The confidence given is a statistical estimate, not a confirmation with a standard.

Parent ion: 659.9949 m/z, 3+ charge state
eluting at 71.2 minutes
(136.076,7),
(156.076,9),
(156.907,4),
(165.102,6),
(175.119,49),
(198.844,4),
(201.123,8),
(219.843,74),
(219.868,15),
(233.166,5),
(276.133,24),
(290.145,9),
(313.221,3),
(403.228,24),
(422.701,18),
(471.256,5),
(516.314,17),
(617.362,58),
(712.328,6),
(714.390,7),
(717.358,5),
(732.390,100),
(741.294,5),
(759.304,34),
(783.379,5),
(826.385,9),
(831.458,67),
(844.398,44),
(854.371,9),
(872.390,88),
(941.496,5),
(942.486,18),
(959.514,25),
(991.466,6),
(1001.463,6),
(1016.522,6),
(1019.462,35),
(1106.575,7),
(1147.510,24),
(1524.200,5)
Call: EDRDWGLFQVDTIIDR
Probability correct: 0.99
Competing matches: n/a
Molecular formula: C87H132N24O29
Theoretical neutral mass: 1976.9592 Da
Bonds covered: 10 of 15
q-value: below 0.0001
Protein match: Cytochrome b5-related protein (Cyt-b5-r, P19967)
Residues: 342-357
Taxon: Drosophila melanogaster
Precursor neutral mass: 1976.963 Da
Order not fixed by the main ion series: E1-G6
Fragment assignments:
175.119  y1
290.145  y2
403.228  y3
516.314  y4
617.362  y5
732.390  y6
831.458  y7
959.514  y8
1106.575  y9
759.304  b6
872.390  b7
1019.462  b8
1147.510  b9
941.496  y8-H2O
942.486  y8-NH3
471.256  y8-H2O++
741.294  b6-H2O
854.371  b7-H2O
844.398  a7
991.466  a8
276.133  int(FQ)

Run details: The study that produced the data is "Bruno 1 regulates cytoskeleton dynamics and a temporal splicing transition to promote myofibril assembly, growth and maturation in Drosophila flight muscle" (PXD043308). Sample species: Drosophila melanogaster. Experimental condition: material: flight muscle. enzyme=trypsin. Fragment spectra were generated by HCD and measured on Q Exactive HF.